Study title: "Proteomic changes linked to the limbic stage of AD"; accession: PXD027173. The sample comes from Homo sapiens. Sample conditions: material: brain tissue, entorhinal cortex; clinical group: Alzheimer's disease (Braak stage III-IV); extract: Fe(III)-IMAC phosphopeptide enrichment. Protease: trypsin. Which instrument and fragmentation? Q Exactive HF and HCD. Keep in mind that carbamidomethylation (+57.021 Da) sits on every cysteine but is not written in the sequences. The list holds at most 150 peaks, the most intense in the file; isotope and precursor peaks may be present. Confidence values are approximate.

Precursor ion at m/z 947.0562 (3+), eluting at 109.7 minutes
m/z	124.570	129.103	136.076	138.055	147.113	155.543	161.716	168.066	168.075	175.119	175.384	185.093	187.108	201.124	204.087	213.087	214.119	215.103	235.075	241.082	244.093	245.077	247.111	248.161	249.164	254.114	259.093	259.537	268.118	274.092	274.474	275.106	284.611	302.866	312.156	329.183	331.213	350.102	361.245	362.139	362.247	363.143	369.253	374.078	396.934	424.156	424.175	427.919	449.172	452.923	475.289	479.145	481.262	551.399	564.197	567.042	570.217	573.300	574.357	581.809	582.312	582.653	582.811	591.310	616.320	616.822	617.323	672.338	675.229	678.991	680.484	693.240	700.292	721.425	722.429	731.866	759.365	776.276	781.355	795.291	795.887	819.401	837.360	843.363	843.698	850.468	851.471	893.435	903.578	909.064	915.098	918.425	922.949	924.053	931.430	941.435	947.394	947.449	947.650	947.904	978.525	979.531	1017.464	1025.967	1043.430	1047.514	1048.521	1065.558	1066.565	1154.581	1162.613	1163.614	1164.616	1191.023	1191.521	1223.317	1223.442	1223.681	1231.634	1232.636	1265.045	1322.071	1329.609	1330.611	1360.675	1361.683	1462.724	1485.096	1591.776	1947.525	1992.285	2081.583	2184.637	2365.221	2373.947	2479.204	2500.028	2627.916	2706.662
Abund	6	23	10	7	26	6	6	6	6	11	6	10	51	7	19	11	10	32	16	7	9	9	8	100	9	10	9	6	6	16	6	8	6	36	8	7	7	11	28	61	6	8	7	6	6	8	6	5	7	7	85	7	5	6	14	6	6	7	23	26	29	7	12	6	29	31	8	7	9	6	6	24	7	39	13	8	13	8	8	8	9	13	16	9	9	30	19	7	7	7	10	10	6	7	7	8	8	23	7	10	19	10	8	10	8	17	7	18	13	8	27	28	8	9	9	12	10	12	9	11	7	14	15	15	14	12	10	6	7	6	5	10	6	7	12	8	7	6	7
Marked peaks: 147.113 -> y1, 248.161 -> y2, 361.245 -> y3, 475.289 -> y4, 574.357 -> y5, 721.425 -> y6, 850.468 -> y7, 978.525 -> y8, 1065.558 -> y9, 1162.613 -> y10, 581.809 -> y10^2+, 1329.609 -> y11, 215.103 -> b2, 362.139 -> b3, 449.172 -> b4, 564.197 -> b5, 693.240 -> b6, 129.103 -> y1-H2O, 573.300 -> y10-NH3^2+, 1231.634 -> y11-H3PO4, 616.320 -> y11-H3PO4^2+, 1360.675 -> y12-H3PO4, 795.887 -> y14-H3PO4^2+, 2373.947 -> y20-NH3, 675.229 -> b6-H2O, 776.276 -> b7-H2O, 187.108 -> a2, 185.093 -> internal PS, 214.119 -> internal VN, 235.075 -> internal M(+15.99)S, 241.082 -> internal EE-H2O, 244.093 -> internal NE, 245.077 -> internal DE, 247.111 -> internal VM(+15.99), 259.093 -> internal EE, 329.183 -> internal NIT, 350.102 -> internal M(+15.99)SD, 479.145 -> internal M(+15.99)SDE, 249.164 -> y2 iso1, 362.247 -> y3 iso1, 363.143 -> b3 iso1, 582.312 -> y10^2+ iso1, 582.811 -> y10^2+ iso2, 616.822 -> y11-H3PO4^2+ iso1, 617.323 -> y11-H3PO4^2+ iso2, 722.429 -> y6 iso1, 851.471 -> y7 iso1, 979.531 -> y8 iso1, 1066.565 -> y9 iso1, 1163.614 -> y10 iso1, 1164.616 -> y10 iso2, 1232.636 -> y11-H3PO4 iso1, 1330.611 -> y11 iso1, 1361.683 -> y12-H3PO4 iso1
Suggested sequence: DVM(+15.99)SDETNNEETES(+79.97)PSQEFVNITK
ID confidence: 99%
Next best: none in contention
Modified residues: oxidation on M3 and phosphorylation on S14
Precursor mass error: +1.4 ppm
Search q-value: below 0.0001
Measured neutral mass: 2838.147 Da
Order taken from the database: D1-V2, T7-E13